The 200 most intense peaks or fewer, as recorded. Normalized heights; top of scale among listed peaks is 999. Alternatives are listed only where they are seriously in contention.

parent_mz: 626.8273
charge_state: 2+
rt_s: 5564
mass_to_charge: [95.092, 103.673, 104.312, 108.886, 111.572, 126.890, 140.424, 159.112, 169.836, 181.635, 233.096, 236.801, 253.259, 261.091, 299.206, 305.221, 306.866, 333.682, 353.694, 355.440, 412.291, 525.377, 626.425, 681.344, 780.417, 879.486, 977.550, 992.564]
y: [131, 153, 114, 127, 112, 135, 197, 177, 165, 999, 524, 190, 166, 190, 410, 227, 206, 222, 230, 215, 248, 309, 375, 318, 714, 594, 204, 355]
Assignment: EMLVVEELYK
Match probability: 85%
Other possibilities: something unlisted 15%
PTMs: none
Calculated mass: 1251.6421 Da
Precursor mass error: -1.6 ppm
Share of listed intensity explained: 34%
Bonds covered: 4 of 9
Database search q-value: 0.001
Precursor neutral mass: 1251.640 Da
Specificity: one end was not made by the enzyme
Peak assignments: 233.096 = a2; 261.091 = b2; 681.344 = y5; 780.417 = y6; 879.486 = y7; 992.564 = y8

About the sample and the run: Taxon: Arabidopsis thaliana. The sample: genotype: DCS1 overexpression (YFP tag); treatment: immunoprecipitation bait DCS1 (YFP tag). The peptides result from digestion with trypsin. Instrument = Orbitrap Fusion; fragmentation = HCD.